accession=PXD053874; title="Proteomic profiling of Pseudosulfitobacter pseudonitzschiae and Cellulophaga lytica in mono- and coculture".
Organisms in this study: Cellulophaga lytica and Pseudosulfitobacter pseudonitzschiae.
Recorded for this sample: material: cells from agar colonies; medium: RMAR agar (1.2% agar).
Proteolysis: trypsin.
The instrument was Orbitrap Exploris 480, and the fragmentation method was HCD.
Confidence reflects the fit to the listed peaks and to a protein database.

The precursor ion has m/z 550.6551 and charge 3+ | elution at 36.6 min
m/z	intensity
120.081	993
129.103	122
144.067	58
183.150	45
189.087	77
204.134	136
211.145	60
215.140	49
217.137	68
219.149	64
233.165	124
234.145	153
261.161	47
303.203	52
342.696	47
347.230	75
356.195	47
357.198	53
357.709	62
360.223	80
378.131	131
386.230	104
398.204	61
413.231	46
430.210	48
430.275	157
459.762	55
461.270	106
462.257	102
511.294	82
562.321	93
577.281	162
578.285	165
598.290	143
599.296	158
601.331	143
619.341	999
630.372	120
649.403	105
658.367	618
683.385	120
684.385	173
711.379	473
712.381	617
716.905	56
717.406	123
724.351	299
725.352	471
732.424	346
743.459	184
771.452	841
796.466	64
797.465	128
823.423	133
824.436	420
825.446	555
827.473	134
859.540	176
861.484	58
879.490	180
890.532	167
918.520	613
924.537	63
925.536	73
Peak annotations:
204.134	y2
303.203	y3
360.223	y4
461.270	y5
562.321	y6
619.341	y7
732.424	y8
879.490	y9
511.294	b5
658.367	b6
771.452	b7
386.230	b7++
918.520	b8
459.762	b8++
129.103	y1-H2O
601.331	y7-H2O
357.709	y8-H2O++
861.484	y9-H2O
630.372	a6
743.459	a7
183.150	internal PI-CO
211.145	internal PI
233.165	internal FL-CO
261.161	internal FL
120.081	immonium F
Possible peptides:
* RPIGSFLFLGTTGVGK: highly likely
Precursor mass error: +8.1 ppm; Bonds covered: 10 of 15; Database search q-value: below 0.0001; Species: Cellulophaga lytica; Precursor neutral mass: 1648.943 Da
Probable second peptide in the scan: DTGRPALIVFDDLSK (3+, m/z 549.63): y2 234.145, y3 347.230, y4 462.257, y5 577.281, b6 598.290, b7 711.379, y6 724.351, y7 823.423